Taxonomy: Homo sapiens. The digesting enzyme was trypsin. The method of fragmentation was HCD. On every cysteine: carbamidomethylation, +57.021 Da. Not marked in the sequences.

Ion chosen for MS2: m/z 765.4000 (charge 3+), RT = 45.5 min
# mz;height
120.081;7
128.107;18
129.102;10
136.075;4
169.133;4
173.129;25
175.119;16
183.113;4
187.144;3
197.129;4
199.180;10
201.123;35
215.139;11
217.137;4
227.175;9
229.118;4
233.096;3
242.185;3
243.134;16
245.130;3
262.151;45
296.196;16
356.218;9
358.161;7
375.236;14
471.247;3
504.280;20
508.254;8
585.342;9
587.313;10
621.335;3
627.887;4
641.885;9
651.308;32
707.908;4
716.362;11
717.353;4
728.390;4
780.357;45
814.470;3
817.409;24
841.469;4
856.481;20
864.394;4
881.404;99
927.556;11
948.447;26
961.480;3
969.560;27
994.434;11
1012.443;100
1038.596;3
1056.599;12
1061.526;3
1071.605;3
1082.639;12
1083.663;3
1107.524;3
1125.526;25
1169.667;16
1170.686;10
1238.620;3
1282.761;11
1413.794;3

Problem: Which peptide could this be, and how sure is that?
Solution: VTIKKEDLELIMTEM(+15.99)EISR (prob. 0.99)

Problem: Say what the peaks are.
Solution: y1 175.12; y2 262.15; y3 375.24; y4 504.28; y5 651.31; y6 780.36; y7 881.40; y8 1012.44; y9 1125.53; y10 1238.62; b2 201.12; b7 814.47; b8 927.56; b9 1056.60; b10 1169.67; b10^2 585.34; b11 1282.76; b11^2 641.89; b12 1413.79; y5-CH4SO 587.31; y6-CH4SO 716.36; y7-CH4SO 817.41; y8-CH4SO 948.45; y8-H2O 994.43; y9-CH4SO 1061.53; y9-H2O 1107.52; b2-H2O 183.11; b3-H2O 296.20; a2 173.13; int(TI-CO) 187.14; int(TI-H2O) 197.13; int(LI-CO) 199.18; int(TI) 215.14; int(IM-CO) 217.14; int(LI) 227.18; int(DL) 229.12; int(MT) 233.10; int(IK) 242.19; int(LE) 243.13; int(IM) 245.13; int(LEL) 356.22; int(EDL) 358.16; int(DLEL) 471.25

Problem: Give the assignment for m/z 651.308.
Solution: m/z 651.308 corresponds to y5, i.e. the last 5 residues (MEISR), charge 1+.

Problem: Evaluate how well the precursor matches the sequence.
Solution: The calculated m/z is 765.4043, so the error is -5.6 ppm.

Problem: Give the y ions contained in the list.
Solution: y1, y2, y3, y4, y5, y6, y7, y8, y9 and y10.